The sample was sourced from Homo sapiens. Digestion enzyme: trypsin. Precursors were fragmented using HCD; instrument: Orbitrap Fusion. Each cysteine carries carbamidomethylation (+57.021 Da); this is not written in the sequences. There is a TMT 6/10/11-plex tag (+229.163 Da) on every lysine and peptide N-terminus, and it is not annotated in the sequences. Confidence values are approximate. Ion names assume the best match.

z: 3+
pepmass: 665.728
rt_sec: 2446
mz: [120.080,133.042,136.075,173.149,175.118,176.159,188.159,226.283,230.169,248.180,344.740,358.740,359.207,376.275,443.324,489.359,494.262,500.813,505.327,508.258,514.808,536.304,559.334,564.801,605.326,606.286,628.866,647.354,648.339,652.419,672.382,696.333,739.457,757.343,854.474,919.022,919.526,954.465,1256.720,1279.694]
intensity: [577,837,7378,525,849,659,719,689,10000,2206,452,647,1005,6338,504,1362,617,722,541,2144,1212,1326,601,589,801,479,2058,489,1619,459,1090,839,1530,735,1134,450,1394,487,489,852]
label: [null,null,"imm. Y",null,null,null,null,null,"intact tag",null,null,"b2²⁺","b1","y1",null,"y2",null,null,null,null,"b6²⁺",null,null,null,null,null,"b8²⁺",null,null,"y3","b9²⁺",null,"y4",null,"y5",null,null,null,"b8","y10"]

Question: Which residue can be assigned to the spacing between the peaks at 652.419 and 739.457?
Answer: The peaks are 87.038 apart, matching serine (S) with residue mass 87.032.

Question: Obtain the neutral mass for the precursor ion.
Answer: 1994.162 Da, found by subtracting 1.00728 from the m/z and multiplying the difference by 3.

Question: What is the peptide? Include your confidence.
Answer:
  EKPAGSIDSYLK, probability 0.99

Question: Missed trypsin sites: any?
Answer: None were missed.

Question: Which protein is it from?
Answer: Uncharacterized protein KIAA0513 (KIAA0513, O60268), residues 203 to 214.

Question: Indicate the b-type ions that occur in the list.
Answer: b1, b2, b6, b8 and b9.